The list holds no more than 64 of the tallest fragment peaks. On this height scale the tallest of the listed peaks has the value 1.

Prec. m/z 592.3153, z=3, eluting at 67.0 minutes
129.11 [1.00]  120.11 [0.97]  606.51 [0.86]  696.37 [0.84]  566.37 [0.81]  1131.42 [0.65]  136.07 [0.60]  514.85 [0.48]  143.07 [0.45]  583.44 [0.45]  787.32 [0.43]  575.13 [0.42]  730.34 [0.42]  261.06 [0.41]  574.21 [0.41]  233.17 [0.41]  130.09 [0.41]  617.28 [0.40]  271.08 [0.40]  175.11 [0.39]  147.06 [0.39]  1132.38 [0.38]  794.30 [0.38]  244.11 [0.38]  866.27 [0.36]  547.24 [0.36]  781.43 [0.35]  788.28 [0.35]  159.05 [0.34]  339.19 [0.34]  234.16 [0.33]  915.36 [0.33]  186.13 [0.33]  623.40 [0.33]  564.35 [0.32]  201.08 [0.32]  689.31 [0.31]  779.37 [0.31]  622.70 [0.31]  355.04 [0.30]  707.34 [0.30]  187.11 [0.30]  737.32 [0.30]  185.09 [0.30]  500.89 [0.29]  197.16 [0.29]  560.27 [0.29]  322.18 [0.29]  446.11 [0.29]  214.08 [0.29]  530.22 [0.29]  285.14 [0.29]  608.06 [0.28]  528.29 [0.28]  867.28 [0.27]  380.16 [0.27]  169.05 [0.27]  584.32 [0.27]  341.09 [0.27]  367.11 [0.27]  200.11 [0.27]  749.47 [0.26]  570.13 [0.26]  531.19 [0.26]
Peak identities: 175.11 y1; 530.22 y4; 617.28 y5; 730.34 y6; 787.32 y7; 915.36 y8; 1131.42 y10; 566.37 y10^2+; 622.70 y11^2+; 696.37 y12^2+; 781.43 y14^2+; 214.08 b2; 271.08 b3; 623.40 b12^2+; 367.11 b4-NH3; 186.13 a2; 197.16 y3^2+ or b2-NH3; 120.11 imm. F; 1132.38 y10 isotope
Proposed peptides:
  VNGLFISEQGLSHFAR (prob. 0.99)
PTMs: none; Precursor neutral mass: 1773.924 Da; Stretches of unproven order: V1-N2, S7-E8, H13-A15

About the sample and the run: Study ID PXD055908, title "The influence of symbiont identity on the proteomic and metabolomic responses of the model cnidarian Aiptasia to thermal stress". Material from Exaiptasia diaphana was analysed. Experimental condition: material: host tissue fraction (symbionts removed). The proteins underwent trypsin digestion. Fragment spectra were generated by HCD and measured on Orbitrap Fusion Lumos. The fragment scans are low resolution (about ±0.5 m/z).